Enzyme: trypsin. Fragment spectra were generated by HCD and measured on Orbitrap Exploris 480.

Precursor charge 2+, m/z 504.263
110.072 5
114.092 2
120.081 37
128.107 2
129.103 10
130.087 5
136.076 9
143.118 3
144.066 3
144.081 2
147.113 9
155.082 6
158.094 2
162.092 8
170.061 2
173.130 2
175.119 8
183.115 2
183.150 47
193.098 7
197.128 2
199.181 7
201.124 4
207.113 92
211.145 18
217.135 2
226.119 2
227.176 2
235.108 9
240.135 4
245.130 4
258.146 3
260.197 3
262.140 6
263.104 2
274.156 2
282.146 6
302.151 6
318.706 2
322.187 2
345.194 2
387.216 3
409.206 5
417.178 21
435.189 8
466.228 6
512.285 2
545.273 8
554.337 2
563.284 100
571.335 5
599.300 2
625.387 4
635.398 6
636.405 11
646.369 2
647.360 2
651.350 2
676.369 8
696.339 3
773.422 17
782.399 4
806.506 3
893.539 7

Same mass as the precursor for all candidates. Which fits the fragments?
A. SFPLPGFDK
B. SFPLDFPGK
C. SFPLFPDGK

Candidate A, SFPLPGFDK. Matched fragment ions of the b and y series: 10 for A, 7 for B and 7 for C.

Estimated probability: 0.99
Interpreted peaks:
563.284,y5
207.113,a2
183.150,PL-28 internal
120.081,F immonium
417.178,PGFD internal
211.145,PL internal
773.422,y7
129.103,y1-18
147.113,y1
235.108,b2
676.369,y6
545.273,y5-18
466.228,y4
155.082,PG internal
282.146,y5^2
302.151,PGF internal
262.140,y2
409.206,y3
130.087,y1-17
245.130,FP internal
387.216,y7^2
217.135,FP-28 internal
263.104,FD internal
512.285,PLPGF internal